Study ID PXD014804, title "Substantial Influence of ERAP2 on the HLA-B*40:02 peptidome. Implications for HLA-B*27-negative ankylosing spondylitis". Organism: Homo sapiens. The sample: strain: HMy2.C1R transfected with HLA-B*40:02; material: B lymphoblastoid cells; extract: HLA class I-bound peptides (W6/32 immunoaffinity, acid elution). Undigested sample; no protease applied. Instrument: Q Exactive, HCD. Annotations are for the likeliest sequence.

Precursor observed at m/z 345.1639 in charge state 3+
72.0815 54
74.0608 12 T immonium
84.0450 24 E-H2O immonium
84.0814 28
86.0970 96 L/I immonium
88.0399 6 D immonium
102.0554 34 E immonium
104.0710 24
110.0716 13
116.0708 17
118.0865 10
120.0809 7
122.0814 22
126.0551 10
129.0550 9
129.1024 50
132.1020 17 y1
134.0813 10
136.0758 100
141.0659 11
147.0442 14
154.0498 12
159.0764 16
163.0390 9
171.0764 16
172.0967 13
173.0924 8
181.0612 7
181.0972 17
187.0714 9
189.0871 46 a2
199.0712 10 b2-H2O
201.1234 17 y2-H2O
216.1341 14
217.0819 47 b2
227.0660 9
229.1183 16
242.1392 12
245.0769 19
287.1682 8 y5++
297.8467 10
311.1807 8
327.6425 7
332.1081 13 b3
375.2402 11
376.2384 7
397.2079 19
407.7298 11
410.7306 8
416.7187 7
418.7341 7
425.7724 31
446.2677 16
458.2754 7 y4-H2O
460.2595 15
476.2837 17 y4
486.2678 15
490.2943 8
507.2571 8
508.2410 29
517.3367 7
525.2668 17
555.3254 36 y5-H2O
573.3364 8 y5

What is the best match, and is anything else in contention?
1. SEDEPTRSL, probability 99%

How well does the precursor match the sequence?
Theoretical m/z 345.1647; mass error -2.4 ppm.

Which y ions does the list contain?
y1, y4 and y5.